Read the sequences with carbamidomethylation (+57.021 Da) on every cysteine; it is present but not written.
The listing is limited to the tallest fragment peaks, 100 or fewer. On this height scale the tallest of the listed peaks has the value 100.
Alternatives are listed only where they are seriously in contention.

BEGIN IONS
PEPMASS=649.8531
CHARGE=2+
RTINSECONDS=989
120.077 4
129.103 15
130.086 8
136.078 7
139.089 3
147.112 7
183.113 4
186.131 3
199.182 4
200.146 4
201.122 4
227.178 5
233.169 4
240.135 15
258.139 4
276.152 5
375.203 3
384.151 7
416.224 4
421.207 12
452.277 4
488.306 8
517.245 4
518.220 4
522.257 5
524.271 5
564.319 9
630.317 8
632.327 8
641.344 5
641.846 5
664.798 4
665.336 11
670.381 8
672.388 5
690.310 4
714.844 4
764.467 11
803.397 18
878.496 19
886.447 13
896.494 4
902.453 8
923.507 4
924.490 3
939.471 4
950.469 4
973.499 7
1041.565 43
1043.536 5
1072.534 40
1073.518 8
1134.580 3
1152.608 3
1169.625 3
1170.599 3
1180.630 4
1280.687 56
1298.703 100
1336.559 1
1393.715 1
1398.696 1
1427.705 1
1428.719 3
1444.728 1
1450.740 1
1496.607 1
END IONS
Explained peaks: {"129.103": "y1-H2O", "130.086": "y1-NH3", "136.078": "imm. Y", "147.112": "y1", "240.135": "b2-H2O", "276.152": "y2", "421.207": "b3", "488.306": "y4", "517.245": "b4-H2O", "518.220": "b4-NH3", "630.317": "b5-H2O", "641.344": "precursor-NH3²⁺", "641.846": "precursor-NH3²⁺ 13C", "764.467": "y6", "878.496": "y7", "924.490": "b7", "1041.565": "y8", "1134.580": "b9-H2O", "1152.608": "b9", "1298.703": "precursor"}
Rank 1: EKYNIYLVEK
Assignment confidence: 99%
Molecular formula: C61H95N13O18
Precursor mass error: -0.1 ppm
Bond coverage: 7 of 9
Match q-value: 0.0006
Measured neutral mass: 1297.692 Da

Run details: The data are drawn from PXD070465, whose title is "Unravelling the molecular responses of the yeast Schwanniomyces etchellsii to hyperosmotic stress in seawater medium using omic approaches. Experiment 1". Enzyme used for proteolysis: trypsin. The spectra were recorded on TripleTOF 6600+.